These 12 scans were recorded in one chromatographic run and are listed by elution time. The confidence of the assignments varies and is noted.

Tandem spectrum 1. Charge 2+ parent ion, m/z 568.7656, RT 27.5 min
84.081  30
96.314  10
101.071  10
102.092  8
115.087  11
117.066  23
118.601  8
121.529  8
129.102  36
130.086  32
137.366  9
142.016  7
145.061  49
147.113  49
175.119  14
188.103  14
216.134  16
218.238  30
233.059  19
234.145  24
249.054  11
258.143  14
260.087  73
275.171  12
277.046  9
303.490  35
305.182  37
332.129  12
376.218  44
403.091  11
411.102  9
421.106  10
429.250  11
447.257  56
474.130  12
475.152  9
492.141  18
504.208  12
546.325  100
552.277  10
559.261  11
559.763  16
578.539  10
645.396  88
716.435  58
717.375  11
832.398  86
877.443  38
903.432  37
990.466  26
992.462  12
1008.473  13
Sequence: SGDC[+58.0055]AVVATQK [0.90]
Neutral mass: 1135.517 Da
Matched peaks:
546.325,y5
645.396,y6
260.087,b3
716.435,y7
447.257,y4
147.113,y1
145.061,b2
376.218,y3
877.443,y8
129.102,y1-H2O
130.086,y1-NH3
84.081,K-NH3 immonium
117.066,a2
233.059,internal C[+58.0055]A
492.141,b5
559.763,parent-H2O^2
258.143,y2-NH3
992.462,y9
275.171,y2
474.130,b5-H2O
332.129,internal C[+58.0055]AV
403.091,b4-H2O
429.250,y4-H2O
101.071,Q immonium
421.106,b4

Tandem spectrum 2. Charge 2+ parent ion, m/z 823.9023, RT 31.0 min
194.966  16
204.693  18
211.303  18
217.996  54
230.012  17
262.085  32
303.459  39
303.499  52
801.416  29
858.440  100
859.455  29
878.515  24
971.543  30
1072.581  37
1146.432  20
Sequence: NM(ox)ANQTLGPNTTNVR [0.90]
Modifications: oxidation on M2
Theoretical neutral mass: 1645.7842 Da
Neutral mass: 1645.790 Da
Matched peaks:
858.440,y8
1072.581,y10
262.085,b2
971.543,y9
801.416,y7

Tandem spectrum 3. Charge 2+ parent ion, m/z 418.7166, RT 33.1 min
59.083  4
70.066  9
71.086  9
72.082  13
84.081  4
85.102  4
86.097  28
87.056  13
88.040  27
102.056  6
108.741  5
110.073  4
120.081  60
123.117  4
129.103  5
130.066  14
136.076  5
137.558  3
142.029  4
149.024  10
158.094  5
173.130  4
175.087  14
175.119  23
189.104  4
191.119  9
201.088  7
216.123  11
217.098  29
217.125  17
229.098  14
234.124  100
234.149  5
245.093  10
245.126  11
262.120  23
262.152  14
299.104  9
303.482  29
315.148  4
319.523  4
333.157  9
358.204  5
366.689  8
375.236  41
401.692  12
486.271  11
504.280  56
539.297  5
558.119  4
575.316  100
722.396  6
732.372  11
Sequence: NFAELSR [0.99]
Modifications: none
Theoretical neutral mass: 835.4188 Da
Neutral mass: 835.419 Da
Matched peaks:
234.124,a2
575.316,y5
120.081,F immonium
504.280,y4
375.236,y3
86.097,L/I immonium
175.119,y1
262.120,b2
262.152,y2
87.056,a1
245.126,y2-NH3
486.271,y4-H2O
245.093,b2-NH3
333.157,b3
201.088,internal AE
102.056,E immonium
158.094,y1-NH3
315.148,b3-H2O

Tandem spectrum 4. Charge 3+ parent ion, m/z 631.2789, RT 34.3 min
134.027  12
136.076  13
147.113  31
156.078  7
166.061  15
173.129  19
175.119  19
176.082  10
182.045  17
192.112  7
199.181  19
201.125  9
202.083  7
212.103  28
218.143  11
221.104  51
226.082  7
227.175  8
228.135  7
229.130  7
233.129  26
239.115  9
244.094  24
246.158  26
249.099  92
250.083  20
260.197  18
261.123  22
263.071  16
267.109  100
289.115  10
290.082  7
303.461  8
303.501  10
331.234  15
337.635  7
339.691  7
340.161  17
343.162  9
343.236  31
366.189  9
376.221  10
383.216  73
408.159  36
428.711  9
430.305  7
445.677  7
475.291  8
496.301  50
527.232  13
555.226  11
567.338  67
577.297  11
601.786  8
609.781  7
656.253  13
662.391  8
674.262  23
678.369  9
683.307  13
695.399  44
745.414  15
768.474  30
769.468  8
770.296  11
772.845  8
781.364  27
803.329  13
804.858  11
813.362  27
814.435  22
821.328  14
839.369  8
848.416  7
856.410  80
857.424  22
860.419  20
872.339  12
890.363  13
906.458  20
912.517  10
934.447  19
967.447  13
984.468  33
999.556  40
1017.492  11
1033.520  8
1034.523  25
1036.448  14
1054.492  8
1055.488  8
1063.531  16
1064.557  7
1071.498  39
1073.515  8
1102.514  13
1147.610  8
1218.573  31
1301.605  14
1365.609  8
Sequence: EHPYM[+15.9949]FSQC[+58.0055]QAIHAR [0.90]
Neutral mass: 1890.815 Da
Matched peaks:
267.109,b2
249.099,b2-H2O
856.410,y7
383.216,y3
567.338,y5
496.301,y4
695.399,y6
1071.498,y9
408.159,internal PYM[+15.9949]
984.468,y8
1218.573,y10
781.364,y13-CH4SO^2
813.362,y13^2
233.129,internal PY-CO
246.158,y2
674.262,b5
261.123,internal PY
175.119,y1
1301.605,y11-CH4SO
821.328,b6
967.447,y8-NH3
527.232,b4
890.363,b7-H2O
656.253,b5-H2O
803.329,b6-H2O
683.307,y11^2
136.076,Y immonium
555.226,internal PYM[+15.9949]F
804.858,y13-NH3^2
239.115,a2
678.369,y6-NH3
366.189,y3-NH3
428.711,y7^2
1365.609,y11
229.130,y2-NH3
192.112,y3^2
445.677,b7-H2O^2
337.635,b5^2
609.781,y10^2
290.082,internal QC[+58.0055]
339.691,y6-NH3^2

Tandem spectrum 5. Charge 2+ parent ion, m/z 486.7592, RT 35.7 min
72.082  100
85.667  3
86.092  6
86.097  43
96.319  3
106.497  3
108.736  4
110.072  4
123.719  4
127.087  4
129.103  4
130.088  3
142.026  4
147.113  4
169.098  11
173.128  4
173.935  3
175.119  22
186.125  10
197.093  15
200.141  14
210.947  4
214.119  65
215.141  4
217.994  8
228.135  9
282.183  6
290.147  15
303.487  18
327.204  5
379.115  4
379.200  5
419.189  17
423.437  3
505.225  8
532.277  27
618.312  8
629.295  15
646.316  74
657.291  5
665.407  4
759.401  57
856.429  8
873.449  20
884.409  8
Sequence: VNINLEDR [0.99]
Modifications: none
Theoretical neutral mass: 971.5036 Da
Neutral mass: 971.504 Da
Matched peaks:
72.082,V immonium
646.316,y5
214.119,b2
759.401,y6
86.097,L/I immonium
532.277,y4
175.119,y1
873.449,y7
419.189,y3
290.147,y2
629.295,y5-NH3
197.093,b2-NH3
200.141,internal NI-CO
186.125,a2
228.135,internal NI
856.429,y7-NH3
327.204,b3

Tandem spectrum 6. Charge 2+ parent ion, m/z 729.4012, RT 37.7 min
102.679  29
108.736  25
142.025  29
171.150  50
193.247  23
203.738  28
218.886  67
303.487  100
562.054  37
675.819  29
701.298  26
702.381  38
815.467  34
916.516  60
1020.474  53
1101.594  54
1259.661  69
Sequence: VVSANATLADQQLK [0.90]
Modifications: none
Theoretical neutral mass: 1456.7886 Da
Neutral mass: 1456.788 Da
Matched peaks:
1259.661,y12
916.516,y8
1101.594,y10
171.150,a2
702.381,y6
815.467,y7

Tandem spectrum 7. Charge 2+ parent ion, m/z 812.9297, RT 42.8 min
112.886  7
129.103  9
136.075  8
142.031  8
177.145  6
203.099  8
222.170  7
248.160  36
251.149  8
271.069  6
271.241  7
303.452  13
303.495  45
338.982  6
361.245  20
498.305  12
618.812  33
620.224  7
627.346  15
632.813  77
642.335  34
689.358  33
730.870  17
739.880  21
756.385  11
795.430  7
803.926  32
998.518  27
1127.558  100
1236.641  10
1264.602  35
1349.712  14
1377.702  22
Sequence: ILDEREIEEHLTK [0.99]
Modifications: none
Theoretical neutral mass: 1623.8468 Da
Neutral mass: 1623.845 Da
Matched peaks:
1127.558,b9
632.813,b10^2
248.160,y2
642.335,y10^2
689.358,b11^2
803.926,parent-H2O^2
998.518,b8
1377.702,b11
739.880,b12^2
361.245,y3
730.870,b12-H2O^2
627.346,b5
1349.712,a11
498.305,y4
756.385,b6
129.103,y1-H2O
251.149,internal HL

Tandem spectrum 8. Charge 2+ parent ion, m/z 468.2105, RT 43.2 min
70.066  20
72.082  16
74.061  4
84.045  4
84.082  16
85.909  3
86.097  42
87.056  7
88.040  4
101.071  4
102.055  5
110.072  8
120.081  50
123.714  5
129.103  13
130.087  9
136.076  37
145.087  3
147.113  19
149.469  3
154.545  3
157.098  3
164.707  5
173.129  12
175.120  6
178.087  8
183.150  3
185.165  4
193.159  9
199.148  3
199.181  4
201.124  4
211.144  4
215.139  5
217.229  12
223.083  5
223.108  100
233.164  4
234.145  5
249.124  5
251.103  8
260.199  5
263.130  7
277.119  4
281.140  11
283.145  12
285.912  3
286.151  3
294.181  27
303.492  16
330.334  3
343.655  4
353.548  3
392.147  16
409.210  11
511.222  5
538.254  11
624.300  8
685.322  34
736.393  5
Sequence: SYFEDFK [0.99]
Modifications: none
Theoretical neutral mass: 934.4072 Da
Neutral mass: 934.406 Da
Matched peaks:
223.108,a2
120.081,F immonium
136.076,Y immonium
685.322,y5
294.181,y2
147.113,y1
84.082,K-NH3 immonium
392.147,internal FED
129.103,y1-H2O
409.210,y3
538.254,y4
130.087,y1-NH3
251.103,b2
249.124,internal FE-CO
102.055,E immonium
88.040,D immonium
84.045,E-H2O immonium
277.119,internal FE

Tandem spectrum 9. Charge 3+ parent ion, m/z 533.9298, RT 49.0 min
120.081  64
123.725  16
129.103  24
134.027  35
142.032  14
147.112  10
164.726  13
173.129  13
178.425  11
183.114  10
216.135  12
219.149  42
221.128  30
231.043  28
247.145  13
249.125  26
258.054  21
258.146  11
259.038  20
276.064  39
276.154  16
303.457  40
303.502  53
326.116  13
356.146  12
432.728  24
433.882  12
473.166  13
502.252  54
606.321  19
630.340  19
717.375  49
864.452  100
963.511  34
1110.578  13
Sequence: C[+58.0055]NLTFVFSKPEEK [0.90]
Neutral mass: 1598.768 Da
Matched peaks:
864.452,y7
120.081,F immonium
502.252,y4
717.375,y6
219.149,internal FV-CO
276.064,b2
134.027,a1
963.511,y8
221.128,internal TF-CO
249.125,internal TF
129.103,y1-H2O
432.728,y7^2
258.054,b2-H2O
259.038,b2-NH3
630.340,y5
606.321,y10^2
276.154,y2
1110.578,y9
473.166,b4-NH3
247.145,internal FV
356.146,internal PEE
216.135,internal SK
258.146,y2-H2O
147.112,y1

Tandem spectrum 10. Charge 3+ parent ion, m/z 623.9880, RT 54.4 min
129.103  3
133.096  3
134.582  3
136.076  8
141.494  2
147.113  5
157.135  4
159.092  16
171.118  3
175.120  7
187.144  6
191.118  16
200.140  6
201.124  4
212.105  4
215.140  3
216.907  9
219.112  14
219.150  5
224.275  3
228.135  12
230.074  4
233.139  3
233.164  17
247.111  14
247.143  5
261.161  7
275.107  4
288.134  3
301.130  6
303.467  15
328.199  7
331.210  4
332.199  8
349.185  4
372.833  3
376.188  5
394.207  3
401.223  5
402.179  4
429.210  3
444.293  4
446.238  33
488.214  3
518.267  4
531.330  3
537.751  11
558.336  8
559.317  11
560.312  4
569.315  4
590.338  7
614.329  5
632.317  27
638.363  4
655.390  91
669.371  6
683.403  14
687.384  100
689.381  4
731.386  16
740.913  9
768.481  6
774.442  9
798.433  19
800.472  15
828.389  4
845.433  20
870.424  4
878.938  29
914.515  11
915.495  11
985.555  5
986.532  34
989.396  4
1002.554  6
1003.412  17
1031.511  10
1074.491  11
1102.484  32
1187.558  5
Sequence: LC[+58.0055]DDLRDNVLPNLGVR [0.90]
Neutral mass: 1868.942 Da
Matched peaks:
655.390,y6
1102.484,b9
878.938,y15^2
798.433,y14^2
1003.412,b8
683.403,y12^2
247.111,a2
1074.491,a9
740.913,y13^2
558.336,y5
328.199,y6^2
175.120,y1
768.481,y7
444.293,y4
275.107,b2
331.210,y3
638.363,y6-NH3
870.424,y15-NH3^2
Looks chimeric with: AFLNIPPAQFK/2 at m/z 623.35, with y1 147.113, b2 219.112, b3 332.199, b4 446.238, y6 687.384, y7 800.472, y8 914.515

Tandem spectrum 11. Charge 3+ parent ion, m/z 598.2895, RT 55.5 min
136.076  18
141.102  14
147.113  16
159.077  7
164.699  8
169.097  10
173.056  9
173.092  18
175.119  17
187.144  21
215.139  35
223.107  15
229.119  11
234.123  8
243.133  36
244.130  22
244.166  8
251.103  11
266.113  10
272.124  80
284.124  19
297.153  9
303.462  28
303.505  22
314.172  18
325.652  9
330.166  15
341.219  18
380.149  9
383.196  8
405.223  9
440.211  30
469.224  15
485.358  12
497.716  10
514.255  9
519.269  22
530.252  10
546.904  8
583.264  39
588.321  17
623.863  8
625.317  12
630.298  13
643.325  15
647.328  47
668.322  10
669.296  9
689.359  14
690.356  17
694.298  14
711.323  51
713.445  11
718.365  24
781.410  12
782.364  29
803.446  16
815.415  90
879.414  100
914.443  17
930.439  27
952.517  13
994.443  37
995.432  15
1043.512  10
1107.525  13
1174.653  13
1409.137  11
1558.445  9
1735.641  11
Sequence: DGVIEATLDPAQNFM(ox)R [0.99]
Modifications: oxidation on M15
Theoretical neutral mass: 1791.8461 Da
Neutral mass: 1791.847 Da
Matched peaks:
879.414,y7
815.415,y7-CH4SO
272.124,b3
711.323,y5
647.328,y5-CH4SO
583.264,y4
994.443,y8
440.211,y7^2
782.364,y6
930.439,y8-CH4SO
718.365,y6-CH4SO
519.269,y4-CH4SO
244.130,a3
284.124,internal DPA
314.172,internal IEA
175.119,y1
914.443,b9
330.166,internal TLD
469.224,y3
694.298,y5-NH3
1107.525,y9
781.410,b8-H2O
668.322,b7-H2O
405.223,y3-CH4SO
173.056,b2
297.153,internal PAQ
514.255,b5

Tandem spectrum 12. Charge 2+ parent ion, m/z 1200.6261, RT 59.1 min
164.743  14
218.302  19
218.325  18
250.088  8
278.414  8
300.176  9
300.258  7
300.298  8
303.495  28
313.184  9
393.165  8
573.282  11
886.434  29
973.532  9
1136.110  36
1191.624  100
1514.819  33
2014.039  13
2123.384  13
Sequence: ETRPLSSDELIGELAQASLQSR [0.60]
Neutral mass: 2399.238 Da
Matched peaks:
1191.624,parent-H2O^2
1136.110,y21^2
1514.819,y14
886.434,b8
2014.039,y19
973.532,y9

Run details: Species of origin: Drosophila melanogaster. Conditions of this sample: material: cultured cells; medium: Schneider's Drosophila medium; time: 48 h. Enzyme: trypsin. For these measurements the instrument was Q Exactive HF and fragmentation was done by HCD.